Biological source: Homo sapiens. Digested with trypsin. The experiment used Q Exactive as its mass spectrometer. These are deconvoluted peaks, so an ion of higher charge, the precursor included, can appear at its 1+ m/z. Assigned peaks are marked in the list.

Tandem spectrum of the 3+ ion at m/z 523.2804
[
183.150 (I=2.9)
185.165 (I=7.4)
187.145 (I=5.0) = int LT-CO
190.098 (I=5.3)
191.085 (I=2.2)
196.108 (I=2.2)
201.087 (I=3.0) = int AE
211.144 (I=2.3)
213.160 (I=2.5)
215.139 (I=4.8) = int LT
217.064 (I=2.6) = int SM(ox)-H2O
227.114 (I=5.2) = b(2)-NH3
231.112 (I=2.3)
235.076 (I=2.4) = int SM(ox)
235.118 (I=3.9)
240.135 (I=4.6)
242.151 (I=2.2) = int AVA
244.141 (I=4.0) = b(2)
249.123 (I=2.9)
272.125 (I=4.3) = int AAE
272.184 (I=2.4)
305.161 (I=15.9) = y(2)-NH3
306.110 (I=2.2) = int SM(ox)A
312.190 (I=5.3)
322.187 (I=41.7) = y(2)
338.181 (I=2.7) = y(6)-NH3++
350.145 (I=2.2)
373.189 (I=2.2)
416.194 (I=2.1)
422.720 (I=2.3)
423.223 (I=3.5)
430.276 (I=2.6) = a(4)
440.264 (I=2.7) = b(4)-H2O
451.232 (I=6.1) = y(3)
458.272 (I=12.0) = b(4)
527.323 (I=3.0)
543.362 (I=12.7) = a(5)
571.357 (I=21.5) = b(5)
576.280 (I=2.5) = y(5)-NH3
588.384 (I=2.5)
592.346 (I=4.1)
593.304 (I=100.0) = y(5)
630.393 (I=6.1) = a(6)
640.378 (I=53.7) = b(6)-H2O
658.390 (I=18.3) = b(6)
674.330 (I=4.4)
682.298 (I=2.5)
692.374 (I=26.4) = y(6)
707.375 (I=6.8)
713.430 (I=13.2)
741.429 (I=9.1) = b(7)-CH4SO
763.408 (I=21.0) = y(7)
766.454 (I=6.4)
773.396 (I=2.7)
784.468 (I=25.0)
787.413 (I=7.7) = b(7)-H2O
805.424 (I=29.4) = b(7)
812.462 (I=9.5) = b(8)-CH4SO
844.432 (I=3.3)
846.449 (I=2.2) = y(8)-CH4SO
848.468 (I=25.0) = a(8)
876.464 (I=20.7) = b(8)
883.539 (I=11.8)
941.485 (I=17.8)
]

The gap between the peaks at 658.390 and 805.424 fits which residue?
The spacing of 147.034 matches methionine (M) with oxidation, whose residue mass is 147.035.

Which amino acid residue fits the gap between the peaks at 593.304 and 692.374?
The difference is 99.070, which corresponds to valine (V), residue mass 99.068.

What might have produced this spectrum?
{"SRLTLSM(ox)AVAAEFR": "very strong, 99%"}

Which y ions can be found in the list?
y2, y3, y5, y6 and y7.